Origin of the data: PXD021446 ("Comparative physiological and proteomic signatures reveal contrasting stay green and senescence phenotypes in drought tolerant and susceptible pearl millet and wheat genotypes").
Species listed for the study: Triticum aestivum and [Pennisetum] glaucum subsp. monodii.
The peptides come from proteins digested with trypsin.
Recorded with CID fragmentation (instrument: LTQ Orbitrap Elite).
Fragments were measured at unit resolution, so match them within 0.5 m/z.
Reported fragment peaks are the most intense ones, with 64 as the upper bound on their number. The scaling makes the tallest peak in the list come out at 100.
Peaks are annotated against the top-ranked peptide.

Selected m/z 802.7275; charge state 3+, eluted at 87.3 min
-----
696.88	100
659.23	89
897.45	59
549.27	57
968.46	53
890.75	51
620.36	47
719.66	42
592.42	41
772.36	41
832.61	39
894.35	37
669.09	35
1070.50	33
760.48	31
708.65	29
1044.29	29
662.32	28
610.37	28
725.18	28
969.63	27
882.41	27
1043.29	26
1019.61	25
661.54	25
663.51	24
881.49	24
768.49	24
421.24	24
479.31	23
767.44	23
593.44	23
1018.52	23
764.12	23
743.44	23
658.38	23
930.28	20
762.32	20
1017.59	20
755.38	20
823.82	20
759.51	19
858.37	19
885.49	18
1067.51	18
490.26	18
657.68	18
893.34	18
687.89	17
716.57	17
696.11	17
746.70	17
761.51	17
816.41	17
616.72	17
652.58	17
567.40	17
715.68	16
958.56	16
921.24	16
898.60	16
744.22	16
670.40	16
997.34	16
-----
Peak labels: 421.24 [y3], 549.27 [y4], 620.36 [y5], 897.45 [y7], 968.46 [y8], 1067.51 [y9], 669.09 [y12^2+], 832.61 [y15^2+], 743.44 [b6], 1070.50 [b9], 670.40 [b12^2+], 719.66 [b13^2+], 755.38 [b14^2+], 894.35 [b16^2+], 1043.29 [b19^2+], 610.37 [b5-H2O], 898.60 [y7 M+1], 969.63 [y8 M+1]
Interpretation: EK[Carbamyl]ITIDPDDPTAVANYAQVM[Oxidation]R
Probability: 65%
Other possibilities: [Carbamyl]-EKITIDPDDPTAVANYAQVM[Oxidation]R (prob. 15%)
Observed mass: 2405.161 Da